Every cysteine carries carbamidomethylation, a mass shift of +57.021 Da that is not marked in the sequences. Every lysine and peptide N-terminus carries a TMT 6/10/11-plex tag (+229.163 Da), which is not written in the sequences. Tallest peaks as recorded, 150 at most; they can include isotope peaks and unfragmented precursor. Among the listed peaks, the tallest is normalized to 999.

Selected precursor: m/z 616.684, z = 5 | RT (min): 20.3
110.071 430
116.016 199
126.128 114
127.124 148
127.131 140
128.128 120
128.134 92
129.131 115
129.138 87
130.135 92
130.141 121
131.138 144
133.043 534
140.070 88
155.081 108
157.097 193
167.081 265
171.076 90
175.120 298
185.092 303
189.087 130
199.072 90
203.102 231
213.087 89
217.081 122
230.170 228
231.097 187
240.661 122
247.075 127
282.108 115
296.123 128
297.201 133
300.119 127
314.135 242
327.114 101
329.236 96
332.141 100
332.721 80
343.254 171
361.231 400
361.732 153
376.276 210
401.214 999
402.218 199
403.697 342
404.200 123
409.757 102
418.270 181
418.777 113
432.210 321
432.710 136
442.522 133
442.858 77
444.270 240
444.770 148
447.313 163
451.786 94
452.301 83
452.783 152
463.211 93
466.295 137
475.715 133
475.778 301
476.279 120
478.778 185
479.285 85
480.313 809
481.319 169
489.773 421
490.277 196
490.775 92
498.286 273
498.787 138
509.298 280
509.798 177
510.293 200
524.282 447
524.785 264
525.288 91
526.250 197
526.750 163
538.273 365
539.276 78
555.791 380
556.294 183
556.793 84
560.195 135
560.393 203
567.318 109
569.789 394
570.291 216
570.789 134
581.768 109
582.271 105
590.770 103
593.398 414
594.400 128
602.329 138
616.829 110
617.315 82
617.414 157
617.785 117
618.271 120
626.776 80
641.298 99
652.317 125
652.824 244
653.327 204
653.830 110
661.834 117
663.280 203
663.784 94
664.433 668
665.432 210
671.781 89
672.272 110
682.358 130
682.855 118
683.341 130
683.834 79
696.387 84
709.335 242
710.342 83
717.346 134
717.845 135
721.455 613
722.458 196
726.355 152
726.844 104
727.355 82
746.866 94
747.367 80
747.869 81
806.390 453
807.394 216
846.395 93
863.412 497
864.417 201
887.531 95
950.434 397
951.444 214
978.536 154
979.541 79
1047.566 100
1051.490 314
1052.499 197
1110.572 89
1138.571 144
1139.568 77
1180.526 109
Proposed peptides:
- LHLAGPCCPSEMDTTETSGPGNHPER - 99%
Modifications: only the fixed ones; Theoretical neutral mass: 3078.3796 Da; Share of listed intensity explained: 68%; Backbone bonds with an ion: 21 of 25; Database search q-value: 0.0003; Protein: Retbindin (RTBDN, Q9BSG5); Position in protein: 53-78; Protein's organism: Homo sapiens
Peaks accounted for:
- imm(H), 110.071
- reporter ion, 126.128
- reporter ion, 127.124
- reporter ion, 127.131
- reporter ion, 128.128
- reporter ion, 128.134
- reporter ion, 129.131
- reporter ion, 129.138
- reporter ion, 130.135
- reporter ion, 130.141
- reporter ion, 131.138
- imm(C(cam)), 133.043
- internal GP, 155.081
- internal PS-28, 157.097
- internal PS-18, 167.081
- internal TS-18, 171.076
- y1, 175.120
- internal PS, 185.092
- internal TS, 189.087
- internal SE-18, 199.072
- internal TT, 203.102
- internal TE-18, 213.087
- internal SE, 217.081
- cleaved tag, 230.170
- internal TE, 231.097
- b2^2+, 240.661
- internal MD, 247.075
- internal PSE-18, 296.123
- b3^2+, 297.201
- internal PSE, 314.135
- b4^2+, 332.721
- b1, 343.254
- b5^2+, 361.231
- b5^2+ isotope, 361.732
- y3, 401.214
- y3 isotope, 402.218
- y7^2+, 403.697
- y7^2+ isotope, 404.200
- b6^2+, 409.757
- y8^2+, 432.210
- y8^2+ isotope, 432.710
- b2, 480.313
- b2 isotope, 481.319
- b7^2+, 489.773
- b7^2+ isotope, 490.277
- b7^2+ 2nd isotope, 490.775
- y10^2+, 526.250
- y10^2+ isotope, 526.750
- y4, 538.273
- y4 isotope, 539.276
- b8^2+, 569.789
- b8^2+ isotope, 570.291
- b8^2+ 2nd isotope, 570.789
- y11-18^2+, 581.768
- y11-18^2+ isotope, 582.271
- y11^2+, 590.770
- b3, 593.398
- b3 isotope, 594.400
- y12^2+, 641.298
- y5, 652.317
- b10-18^2+, 652.824
- b10-18^2+ isotope, 653.327
- b10-18^2+ 2nd isotope, 653.830
- b10^2+, 661.834
- b4, 664.433
- b4 isotope, 665.432
- y6, 709.335
- y6 isotope, 710.342
- b11-18^2+, 717.346
- b11-18^2+ isotope, 717.845
- b5, 721.455
- b5 isotope, 722.458
- b11^2+, 726.355
- y7, 806.390
- y7 isotope, 807.394
- y8-17, 846.395
- y8, 863.412
- y8 isotope, 864.417
- y9, 950.434
- y9 isotope, 951.444
- b7, 978.536
- b7 isotope, 979.541
- y10, 1051.490
- y10 isotope, 1052.499
- a8, 1110.572
- b8, 1138.571
- b8 isotope, 1139.568
- y11, 1180.526

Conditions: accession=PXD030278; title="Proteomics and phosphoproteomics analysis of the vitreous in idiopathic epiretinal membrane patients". organism=Homo sapiens. The peptides result from digestion with trypsin. MS/MS on Orbitrap Exploris 480, fragmentation by HCD.